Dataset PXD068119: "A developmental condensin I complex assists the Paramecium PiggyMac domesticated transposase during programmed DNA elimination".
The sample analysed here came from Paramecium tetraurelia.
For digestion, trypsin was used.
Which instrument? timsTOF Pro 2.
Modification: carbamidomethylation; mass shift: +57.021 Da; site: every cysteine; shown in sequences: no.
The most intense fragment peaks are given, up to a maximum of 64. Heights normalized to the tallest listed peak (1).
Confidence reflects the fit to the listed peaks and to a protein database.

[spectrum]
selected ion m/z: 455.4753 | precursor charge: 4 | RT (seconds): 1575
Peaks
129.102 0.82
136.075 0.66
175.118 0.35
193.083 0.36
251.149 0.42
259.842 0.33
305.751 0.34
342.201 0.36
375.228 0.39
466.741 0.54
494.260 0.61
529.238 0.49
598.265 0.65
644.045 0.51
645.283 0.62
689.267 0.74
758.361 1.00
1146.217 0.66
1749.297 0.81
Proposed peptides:
- IHDYCVVSGEENIKR 0.90
Calculated monoisotopic mass: 1817.8730 Da; Precursor error: -0.5 ppm; Intensity explained: 30%; Cleavages seen: 5 of 14; Measured neutral mass: 1817.872 Da
Labelled peaks: 136.075: Y immonium | 175.118: y1 | 251.149: b2 | 466.741: y8++ | 529.238: b4 | 689.267: b5